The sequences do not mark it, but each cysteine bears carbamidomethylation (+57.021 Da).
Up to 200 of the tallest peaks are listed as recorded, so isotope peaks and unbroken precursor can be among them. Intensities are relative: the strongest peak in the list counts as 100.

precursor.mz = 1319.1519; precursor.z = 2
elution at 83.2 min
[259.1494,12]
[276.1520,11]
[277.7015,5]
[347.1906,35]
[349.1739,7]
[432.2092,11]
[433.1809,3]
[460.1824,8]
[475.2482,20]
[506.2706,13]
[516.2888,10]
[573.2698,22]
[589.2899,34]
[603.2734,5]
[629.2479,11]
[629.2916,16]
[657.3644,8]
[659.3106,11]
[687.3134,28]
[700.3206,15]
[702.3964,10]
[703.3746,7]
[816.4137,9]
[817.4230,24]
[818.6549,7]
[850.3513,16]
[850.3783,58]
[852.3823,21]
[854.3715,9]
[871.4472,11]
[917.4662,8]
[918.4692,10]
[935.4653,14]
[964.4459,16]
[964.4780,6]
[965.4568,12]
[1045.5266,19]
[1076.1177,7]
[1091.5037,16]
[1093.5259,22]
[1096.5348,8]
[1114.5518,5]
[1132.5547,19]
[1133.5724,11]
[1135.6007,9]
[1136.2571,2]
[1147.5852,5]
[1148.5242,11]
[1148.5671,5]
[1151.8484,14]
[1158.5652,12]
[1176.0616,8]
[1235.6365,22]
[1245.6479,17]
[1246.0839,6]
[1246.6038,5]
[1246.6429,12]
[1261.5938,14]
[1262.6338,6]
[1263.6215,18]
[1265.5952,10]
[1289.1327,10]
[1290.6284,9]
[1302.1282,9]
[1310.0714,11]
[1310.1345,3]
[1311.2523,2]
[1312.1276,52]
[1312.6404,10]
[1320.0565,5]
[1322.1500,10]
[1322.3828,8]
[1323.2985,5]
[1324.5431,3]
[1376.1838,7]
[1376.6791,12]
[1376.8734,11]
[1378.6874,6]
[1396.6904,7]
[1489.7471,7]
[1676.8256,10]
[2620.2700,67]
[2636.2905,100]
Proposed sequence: [-17.0265]-QQGYLNYLQGIMLSQTNINQAEK (prob. 99%)
Molecular formula: C115H181N31O38S
Precursor error: -0.5 ppm
Explained intensity: 33%
Species: Flavobacterium johnsoniae
Stretches of unproven order: Q2-Y4, L8-Q9, N17-I18, E22-K23
Interpreted peaks:
276.1520 → y2
347.1906 → y3
460.1824 → b4
475.2482 → y4
573.2698 → b5
589.2899 → y5
659.3106 → a6
687.3134 → b6
816.4137 → y7
850.3783 → b7
917.4662 → y8
1045.5266 → y9
1091.5037 → b9
1114.5518 → y10-H2O
1132.5547 → y10
1148.5242 → b10
1245.6479 → y11
1246.6429 → y11 M+1
1261.5938 → b11
1263.6215 → y22²⁺
1310.1345 → precursor-H2O²⁺
1489.7471 → y13

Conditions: Derived from Flavobacterium johnsoniae. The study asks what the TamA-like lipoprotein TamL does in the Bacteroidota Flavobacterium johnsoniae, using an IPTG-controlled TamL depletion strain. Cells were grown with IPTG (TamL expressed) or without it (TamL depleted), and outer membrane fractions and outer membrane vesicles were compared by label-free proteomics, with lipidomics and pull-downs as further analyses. Outer membrane or OMV proteins digested by FASP with trypsin; nanoLC (C18 Aurora 25 cm, 60 min gradient) on timsTOF Pro with DDA-PASEF. Sample details: medium: CYE medium. Protease used: trypsin. Instrument used: timsTOF Pro.